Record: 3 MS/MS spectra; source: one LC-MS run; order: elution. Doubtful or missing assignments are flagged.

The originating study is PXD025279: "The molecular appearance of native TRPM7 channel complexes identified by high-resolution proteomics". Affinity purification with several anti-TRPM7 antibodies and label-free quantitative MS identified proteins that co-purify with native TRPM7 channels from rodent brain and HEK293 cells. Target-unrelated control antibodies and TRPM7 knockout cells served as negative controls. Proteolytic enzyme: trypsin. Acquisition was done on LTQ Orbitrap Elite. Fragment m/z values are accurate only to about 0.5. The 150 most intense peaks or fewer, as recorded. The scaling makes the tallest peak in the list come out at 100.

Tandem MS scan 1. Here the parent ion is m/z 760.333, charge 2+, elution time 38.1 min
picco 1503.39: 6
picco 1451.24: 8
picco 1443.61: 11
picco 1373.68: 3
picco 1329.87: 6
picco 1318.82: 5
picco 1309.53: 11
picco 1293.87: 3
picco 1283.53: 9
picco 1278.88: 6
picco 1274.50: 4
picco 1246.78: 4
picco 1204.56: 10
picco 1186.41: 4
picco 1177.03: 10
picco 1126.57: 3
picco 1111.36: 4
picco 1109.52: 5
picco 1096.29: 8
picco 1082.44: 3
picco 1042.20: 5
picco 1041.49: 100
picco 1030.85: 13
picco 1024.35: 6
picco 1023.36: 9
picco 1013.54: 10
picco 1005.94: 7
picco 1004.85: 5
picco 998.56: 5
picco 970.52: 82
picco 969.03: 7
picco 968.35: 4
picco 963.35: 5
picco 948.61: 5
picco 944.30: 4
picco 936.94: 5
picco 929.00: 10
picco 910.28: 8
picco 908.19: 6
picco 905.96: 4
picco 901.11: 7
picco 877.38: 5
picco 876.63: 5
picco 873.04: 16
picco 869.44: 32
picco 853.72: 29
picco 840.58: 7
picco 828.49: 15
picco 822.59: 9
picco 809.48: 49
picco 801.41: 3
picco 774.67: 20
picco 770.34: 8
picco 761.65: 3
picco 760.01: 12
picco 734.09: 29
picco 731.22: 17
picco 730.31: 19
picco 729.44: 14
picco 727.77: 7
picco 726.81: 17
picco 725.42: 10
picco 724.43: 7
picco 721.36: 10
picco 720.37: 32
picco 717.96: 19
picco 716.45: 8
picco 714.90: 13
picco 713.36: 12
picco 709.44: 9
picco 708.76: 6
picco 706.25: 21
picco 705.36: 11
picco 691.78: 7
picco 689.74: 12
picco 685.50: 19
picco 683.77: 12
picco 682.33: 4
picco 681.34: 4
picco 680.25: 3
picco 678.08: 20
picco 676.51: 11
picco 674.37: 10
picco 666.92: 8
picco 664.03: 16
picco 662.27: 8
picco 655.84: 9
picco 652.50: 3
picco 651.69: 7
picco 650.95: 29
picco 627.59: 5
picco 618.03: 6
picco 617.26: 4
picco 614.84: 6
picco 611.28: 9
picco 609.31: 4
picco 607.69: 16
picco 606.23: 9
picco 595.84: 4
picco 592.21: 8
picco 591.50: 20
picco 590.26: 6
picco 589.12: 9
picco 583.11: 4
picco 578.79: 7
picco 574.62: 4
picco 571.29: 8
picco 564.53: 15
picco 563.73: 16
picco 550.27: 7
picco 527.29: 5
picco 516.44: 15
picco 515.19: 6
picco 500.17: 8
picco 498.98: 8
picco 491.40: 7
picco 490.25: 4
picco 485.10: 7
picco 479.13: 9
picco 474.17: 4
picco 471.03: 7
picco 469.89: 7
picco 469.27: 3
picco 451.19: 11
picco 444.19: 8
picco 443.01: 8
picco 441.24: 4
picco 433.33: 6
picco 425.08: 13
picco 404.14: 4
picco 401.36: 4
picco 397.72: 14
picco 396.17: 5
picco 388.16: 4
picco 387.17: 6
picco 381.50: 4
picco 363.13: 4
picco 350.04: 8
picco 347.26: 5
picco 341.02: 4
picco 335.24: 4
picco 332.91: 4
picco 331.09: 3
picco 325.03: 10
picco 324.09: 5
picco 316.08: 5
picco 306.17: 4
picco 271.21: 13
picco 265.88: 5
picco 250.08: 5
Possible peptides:
- SNNYATDYT(fo)ESVK (prob. 35%)
- SNNYATDYTES(fo)VK (prob. 35%)
- SNNYAT(fo)DYTESVK (prob. 10%)
Peak assignments (best match): 869.44 = y7, 970.52 = y8 +T, 1041.49 = y9 +A, 1204.56 = y10 +Y, 316.08 = b3 +SNN, 479.13 = b4 +Y, 550.27 = b5 +A, 1274.50 = b11, 1373.68 = b12 +V, 451.19 = a4

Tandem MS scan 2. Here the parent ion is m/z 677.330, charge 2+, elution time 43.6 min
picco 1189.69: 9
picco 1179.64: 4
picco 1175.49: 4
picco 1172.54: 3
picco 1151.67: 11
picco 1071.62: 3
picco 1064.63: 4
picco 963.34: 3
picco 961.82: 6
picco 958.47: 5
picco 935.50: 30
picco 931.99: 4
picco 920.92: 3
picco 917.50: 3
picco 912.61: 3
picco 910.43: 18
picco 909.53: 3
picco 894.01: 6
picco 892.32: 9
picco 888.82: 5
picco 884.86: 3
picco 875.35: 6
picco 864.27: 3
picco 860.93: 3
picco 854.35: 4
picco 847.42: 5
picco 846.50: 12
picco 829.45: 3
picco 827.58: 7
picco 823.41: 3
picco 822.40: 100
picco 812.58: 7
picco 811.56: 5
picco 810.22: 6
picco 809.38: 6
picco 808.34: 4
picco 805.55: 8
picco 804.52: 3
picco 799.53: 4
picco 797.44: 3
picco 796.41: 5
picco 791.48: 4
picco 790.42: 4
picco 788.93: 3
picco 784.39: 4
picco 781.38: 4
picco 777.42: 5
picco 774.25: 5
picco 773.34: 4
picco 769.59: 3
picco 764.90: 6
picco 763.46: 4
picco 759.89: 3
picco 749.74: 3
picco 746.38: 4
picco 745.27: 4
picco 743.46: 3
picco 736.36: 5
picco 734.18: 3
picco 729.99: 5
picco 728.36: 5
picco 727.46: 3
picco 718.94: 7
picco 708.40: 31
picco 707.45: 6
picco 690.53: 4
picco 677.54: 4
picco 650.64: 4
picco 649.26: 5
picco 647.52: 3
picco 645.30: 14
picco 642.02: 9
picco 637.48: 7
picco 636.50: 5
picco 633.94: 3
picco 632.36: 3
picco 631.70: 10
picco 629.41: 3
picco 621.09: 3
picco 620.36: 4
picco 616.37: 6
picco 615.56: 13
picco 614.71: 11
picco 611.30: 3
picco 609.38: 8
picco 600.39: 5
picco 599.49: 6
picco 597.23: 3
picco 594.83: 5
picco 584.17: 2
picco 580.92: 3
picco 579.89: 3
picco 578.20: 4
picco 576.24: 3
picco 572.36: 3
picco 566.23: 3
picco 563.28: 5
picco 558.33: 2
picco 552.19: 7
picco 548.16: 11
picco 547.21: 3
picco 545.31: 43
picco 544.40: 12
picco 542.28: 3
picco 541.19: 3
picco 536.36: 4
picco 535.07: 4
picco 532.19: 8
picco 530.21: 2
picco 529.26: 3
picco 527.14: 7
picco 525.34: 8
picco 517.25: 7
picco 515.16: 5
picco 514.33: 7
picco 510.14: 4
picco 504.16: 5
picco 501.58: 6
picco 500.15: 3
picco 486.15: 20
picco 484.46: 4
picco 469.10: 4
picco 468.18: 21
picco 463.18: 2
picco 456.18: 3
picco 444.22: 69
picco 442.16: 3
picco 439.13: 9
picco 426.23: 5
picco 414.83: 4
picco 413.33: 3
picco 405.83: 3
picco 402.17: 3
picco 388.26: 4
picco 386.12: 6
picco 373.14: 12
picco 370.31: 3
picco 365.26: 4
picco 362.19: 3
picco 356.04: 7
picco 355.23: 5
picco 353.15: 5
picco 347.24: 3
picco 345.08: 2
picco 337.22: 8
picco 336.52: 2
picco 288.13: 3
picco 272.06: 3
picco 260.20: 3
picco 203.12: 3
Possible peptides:
- DSST(fo)INYTPSLK (prob. 75%)
- DSS(fo)TINYTPSLK (prob. 10%)
Peak assignments (best match): 260.20 = y2 +LK, 347.24 = y3 +S, 444.22 = y4 +P, 545.31 = y5 +T, 708.40 = y6 +Y, 822.40 = y7 +N, 935.50 = y8 +I, 468.18 = y8^2, 1064.63 = y9 +T(fo), 1151.67 = y10 +S, 203.12 = b2 +DS, 532.19 = b5 +ST(fo)I, 809.38 = b7 +NY, 910.43 = b8 +T, 426.23 = y4-H2O, 917.50 = y8-H2O, 272.06 = b3-H2O, 892.32 = b8-H2O, 504.16 = a5, 823.41 = y7 M+1

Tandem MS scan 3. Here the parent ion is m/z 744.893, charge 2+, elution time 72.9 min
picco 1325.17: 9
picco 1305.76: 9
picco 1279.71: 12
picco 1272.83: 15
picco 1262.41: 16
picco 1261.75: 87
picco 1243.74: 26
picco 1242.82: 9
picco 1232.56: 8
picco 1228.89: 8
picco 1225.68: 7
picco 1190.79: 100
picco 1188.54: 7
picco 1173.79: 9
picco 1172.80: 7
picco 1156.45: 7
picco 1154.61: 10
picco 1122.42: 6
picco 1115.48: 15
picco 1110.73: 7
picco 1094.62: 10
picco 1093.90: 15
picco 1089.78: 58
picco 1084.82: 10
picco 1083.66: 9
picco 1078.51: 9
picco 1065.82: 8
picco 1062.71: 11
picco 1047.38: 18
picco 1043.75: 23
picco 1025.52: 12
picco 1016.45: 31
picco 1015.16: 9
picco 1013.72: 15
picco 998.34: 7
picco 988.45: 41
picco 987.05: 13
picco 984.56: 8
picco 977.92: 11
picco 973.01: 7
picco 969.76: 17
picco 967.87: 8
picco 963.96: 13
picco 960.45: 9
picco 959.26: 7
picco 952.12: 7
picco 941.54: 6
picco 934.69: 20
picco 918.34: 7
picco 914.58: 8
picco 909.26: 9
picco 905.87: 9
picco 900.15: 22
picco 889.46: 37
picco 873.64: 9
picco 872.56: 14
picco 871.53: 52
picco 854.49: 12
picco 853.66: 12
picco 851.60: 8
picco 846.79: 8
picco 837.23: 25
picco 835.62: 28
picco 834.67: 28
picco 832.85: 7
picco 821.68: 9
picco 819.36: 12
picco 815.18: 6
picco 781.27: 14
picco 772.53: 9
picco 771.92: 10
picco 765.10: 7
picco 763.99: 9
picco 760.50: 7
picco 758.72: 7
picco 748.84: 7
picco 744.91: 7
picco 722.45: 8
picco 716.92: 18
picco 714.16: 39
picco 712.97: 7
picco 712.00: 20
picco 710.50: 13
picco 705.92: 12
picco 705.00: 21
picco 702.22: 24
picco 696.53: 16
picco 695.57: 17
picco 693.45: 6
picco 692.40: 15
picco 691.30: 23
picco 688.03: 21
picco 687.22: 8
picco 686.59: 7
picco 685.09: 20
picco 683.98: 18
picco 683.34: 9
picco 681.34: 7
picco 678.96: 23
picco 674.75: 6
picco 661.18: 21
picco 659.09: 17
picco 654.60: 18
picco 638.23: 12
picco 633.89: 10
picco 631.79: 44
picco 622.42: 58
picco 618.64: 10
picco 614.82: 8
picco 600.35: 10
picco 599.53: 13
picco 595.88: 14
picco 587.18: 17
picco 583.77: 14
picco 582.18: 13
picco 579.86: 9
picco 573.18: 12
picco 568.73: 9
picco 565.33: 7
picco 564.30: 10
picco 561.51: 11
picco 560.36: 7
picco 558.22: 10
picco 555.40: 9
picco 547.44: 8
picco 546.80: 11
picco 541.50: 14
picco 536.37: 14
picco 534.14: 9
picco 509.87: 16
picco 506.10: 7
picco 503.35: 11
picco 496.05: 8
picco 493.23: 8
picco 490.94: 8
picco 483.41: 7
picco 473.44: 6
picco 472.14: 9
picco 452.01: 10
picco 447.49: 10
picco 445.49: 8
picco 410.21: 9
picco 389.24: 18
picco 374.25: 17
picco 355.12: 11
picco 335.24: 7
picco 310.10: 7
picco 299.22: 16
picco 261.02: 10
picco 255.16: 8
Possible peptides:
- NLATTVT(fo)EEILEK (prob. 60%)
Peak assignments: 389.24 = y3 +LEK, 760.50 = y6 +EEI, 889.46 = y7 +T(fo), 445.49 = y7^2, 988.45 = y8 +V, 1089.78 = y9 +T, 1190.79 = y10 +T, 1261.75 = y11 +A, 299.22 = b3 +NLA, 1172.80 = y10-H2O, 483.41 = b5-H2O, 1083.66 = b10-NH3, 473.44 = a5, 631.79 = y11^2 or y5